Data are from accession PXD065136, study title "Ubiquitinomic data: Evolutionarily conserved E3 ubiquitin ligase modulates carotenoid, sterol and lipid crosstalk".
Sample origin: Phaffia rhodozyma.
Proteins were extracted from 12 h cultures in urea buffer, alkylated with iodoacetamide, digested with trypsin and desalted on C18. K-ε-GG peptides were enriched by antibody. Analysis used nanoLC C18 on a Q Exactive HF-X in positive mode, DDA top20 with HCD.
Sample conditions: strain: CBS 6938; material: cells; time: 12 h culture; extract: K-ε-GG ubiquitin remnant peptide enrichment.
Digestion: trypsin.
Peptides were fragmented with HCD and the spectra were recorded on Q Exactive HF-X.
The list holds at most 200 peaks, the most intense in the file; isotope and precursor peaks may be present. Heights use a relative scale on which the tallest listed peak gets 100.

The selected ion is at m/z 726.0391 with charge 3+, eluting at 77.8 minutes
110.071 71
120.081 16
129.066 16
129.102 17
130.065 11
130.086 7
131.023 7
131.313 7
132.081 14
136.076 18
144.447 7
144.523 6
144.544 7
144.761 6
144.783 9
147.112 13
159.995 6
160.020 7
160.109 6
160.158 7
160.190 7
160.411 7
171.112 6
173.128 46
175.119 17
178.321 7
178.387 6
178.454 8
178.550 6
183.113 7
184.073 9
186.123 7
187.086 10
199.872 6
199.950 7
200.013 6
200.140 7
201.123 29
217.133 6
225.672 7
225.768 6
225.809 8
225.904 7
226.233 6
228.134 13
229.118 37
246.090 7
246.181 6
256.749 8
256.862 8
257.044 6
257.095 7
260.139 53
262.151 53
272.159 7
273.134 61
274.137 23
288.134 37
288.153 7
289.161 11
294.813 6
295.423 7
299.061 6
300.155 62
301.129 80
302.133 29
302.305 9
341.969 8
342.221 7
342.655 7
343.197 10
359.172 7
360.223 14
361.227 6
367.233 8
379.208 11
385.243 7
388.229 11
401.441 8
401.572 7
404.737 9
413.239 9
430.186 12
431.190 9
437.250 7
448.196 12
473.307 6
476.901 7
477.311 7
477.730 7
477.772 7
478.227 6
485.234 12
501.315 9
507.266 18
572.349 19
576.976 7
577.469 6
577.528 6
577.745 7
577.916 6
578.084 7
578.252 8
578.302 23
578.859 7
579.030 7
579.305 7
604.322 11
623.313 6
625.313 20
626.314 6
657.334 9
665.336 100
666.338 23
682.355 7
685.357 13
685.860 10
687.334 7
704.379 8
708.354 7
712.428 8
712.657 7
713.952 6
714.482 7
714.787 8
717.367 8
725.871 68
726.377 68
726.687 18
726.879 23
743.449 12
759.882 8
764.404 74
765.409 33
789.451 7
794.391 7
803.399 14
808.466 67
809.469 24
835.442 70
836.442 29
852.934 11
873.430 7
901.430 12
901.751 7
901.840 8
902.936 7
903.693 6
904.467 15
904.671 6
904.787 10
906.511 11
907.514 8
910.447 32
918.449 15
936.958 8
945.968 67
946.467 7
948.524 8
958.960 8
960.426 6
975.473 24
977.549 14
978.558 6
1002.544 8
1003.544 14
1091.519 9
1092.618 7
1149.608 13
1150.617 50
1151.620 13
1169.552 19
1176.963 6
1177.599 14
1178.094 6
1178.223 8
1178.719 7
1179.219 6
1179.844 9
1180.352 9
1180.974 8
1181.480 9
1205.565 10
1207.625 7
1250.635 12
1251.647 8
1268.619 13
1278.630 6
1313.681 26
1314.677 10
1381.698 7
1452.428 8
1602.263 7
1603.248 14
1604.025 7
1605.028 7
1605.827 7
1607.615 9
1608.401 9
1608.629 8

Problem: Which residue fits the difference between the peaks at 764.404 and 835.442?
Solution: The gap amounts to 71.038; the matching residue is alanine (A) at residue mass 71.037.

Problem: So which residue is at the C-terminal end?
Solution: Residue: arginine (R).

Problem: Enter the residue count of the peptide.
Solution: 19 residues in total.

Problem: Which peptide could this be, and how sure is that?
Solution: LDALQDK[GG]TDNLAVSAQGFR
Assignment confidence: 0.99

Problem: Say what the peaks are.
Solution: 120.08 imm. F; 175.12 y1; 201.12 a2; 229.12 b2; 272.16 a3; 300.16 b3; 379.21 y3; 385.24 a4; 413.24 b4; 507.27 y4; 578.30 y5; 579.31 y5 isotope; 665.34 y6; 666.34 y6 isotope; 764.40 y7; 765.41 y7 isotope; 835.44 y8; 836.44 y8 isotope; 873.43 y15-H2O²⁺; 948.52 y9; 1177.60 y11
Likely also present: HYFVDDSLLNVK, 2+, precursor 725.37. Ions: 147.11 y1; 246.18 y2; 301.13 b2; 360.22 y3; 448.20 b3; 473.31 y4; 1002.54 y9; 1149.61 y10